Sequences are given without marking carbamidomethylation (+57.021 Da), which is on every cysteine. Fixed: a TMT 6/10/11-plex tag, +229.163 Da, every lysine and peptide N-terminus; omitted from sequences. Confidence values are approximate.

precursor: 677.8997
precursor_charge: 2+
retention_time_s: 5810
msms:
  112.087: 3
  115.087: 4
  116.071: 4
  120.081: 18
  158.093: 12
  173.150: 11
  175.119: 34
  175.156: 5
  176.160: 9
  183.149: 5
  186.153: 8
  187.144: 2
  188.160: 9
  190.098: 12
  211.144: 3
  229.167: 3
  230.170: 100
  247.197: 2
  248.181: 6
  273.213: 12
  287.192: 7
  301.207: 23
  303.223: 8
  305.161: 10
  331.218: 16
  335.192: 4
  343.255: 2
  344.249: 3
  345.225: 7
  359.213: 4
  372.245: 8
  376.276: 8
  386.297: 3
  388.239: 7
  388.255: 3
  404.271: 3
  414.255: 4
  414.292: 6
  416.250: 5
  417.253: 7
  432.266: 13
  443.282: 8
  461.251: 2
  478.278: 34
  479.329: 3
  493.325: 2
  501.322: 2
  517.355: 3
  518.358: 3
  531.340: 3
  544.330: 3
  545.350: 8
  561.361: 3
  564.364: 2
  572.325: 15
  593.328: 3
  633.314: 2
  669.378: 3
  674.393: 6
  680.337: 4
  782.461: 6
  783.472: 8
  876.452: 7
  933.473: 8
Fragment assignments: 230.170: tag ion, 175.119: y1, 301.207: b1, 572.325: b4, 158.093: y1-NH3, 273.213: a1, 372.245: b2, 443.282: b3, 783.472: y7, 345.225: y3, 782.461: b6, 112.087: imm(R-NH3), 344.249: a2, 669.378: b5, 544.330: a4
Interpretation: AAAEPIVEAVR
Reliability: 99%
Mods: only the fixed ones
Elemental formula: C57[13C]4H104N15[15N]O18
Calculated monoisotopic mass: 1353.7819 Da
Precursor mass error: +2.2 ppm
Intensity explained: 44%
Neutral mass: 1353.785 Da
Apparently also in the isolation window: TTLESDGVFR (2+), giving 432.266: b2, 478.278: y4, 545.350: b3, 674.393: b4, 680.337: y6, 876.452: b6, 933.473: b7

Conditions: Material from Emiliania huxleyi was analysed. Protein cleavage by trypsin. Note that the data were acquired on Q Exactive HF with HCD fragmentation.